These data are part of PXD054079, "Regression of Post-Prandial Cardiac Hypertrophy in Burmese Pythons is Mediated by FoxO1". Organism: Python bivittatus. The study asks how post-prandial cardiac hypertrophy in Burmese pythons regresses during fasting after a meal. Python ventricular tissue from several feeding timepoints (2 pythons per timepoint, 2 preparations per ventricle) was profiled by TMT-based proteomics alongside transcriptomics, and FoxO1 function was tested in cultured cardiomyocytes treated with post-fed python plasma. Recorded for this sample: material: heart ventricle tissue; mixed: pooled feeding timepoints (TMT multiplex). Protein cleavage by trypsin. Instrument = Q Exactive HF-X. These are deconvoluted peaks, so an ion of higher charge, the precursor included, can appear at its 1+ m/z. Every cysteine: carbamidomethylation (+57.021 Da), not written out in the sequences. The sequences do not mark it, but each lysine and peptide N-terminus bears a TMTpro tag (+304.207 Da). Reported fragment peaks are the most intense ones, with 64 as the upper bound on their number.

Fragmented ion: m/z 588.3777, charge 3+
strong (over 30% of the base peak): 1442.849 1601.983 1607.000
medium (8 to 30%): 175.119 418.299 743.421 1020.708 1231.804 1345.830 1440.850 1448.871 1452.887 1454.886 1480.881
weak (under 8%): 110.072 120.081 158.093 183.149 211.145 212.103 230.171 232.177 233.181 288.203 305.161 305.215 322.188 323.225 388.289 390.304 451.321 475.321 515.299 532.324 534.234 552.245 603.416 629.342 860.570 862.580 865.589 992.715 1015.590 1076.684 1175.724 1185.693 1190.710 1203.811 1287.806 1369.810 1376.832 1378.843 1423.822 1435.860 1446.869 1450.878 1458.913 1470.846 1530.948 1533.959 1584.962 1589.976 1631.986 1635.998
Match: LGIKPNPLFR
Est. probability: 0.99
Formula: C71[13C]14H141N17[15N]4O18 | Calculated monoisotopic mass: 1762.1115 Da | Precursor mass error: -0.1 ppm | Bonds covered: 7 of 9 | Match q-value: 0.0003 | Organism: Python bivittatus | Order not fixed by the main ion series: P5-N6, P7-L8
Fragment assignments:
175.119	y1
322.188	y2
532.324	y4
743.421	y6
1175.724	y7
1345.830	y9
418.299	b1
475.321	b2
1020.708	b4
1231.804	b6
158.093	y1-NH3
305.161	y2-NH3
515.299	y4-NH3
629.342	y5-NH3
390.304	a1
992.715	a4
1203.811	a6
603.416	int(GIK)
120.081	imm(F)
305.215	whole tag